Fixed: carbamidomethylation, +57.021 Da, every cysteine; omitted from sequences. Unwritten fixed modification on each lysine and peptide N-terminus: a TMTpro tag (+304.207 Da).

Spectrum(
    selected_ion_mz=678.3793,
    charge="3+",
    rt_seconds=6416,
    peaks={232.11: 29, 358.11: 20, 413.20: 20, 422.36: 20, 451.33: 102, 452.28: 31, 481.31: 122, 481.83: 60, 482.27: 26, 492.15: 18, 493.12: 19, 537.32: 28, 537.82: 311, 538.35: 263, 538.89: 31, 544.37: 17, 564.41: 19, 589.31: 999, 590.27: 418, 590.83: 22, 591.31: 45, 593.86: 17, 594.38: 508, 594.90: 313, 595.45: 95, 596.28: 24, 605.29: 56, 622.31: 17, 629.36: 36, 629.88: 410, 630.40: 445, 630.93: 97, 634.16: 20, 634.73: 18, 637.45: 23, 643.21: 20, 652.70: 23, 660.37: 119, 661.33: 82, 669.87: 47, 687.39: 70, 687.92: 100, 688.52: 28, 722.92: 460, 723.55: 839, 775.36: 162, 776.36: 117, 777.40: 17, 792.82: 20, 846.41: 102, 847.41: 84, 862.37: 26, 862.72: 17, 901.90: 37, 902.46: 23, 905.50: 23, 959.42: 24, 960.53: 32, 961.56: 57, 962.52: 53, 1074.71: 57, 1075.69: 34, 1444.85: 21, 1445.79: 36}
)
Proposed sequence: TDLLDVLLADAPPYGR
Est. probability: 99%
Formula: C86[13C]7H150N20[15N]2O28
Calculated monoisotopic mass: 2032.1165 Da
Precursor mass error: -0.2 ppm
Explained intensity: 53%
Neutral mass: 2032.116 Da
Residues whose order the peaks leave open: T1-D5, P12-Y14, G15-R16
Fragment ions:
  232.11 y2
  481.31 b6++
  537.82 b7++
  589.31 y5
  590.27 y5 isotope
  594.38 b8++
  629.88 b9++
  660.37 y6
  687.39 b10++
  722.92 b11++
  775.36 y7
  846.41 y8
  862.37 b5
  959.42 y9
  961.56 b6
  1074.71 b7
  1075.69 b7 isotope
  1444.85 b11

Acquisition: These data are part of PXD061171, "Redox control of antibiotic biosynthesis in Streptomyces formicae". The sample analysed here came from Streptomyces formicae. The sample: material: whole-cell biomass; medium: SFM agar; time: 5 days growth. Digestion enzyme: trypsin. Acquired on Orbitrap Eclipse with CID. Fragments were measured at unit resolution, so match them within 0.5 m/z.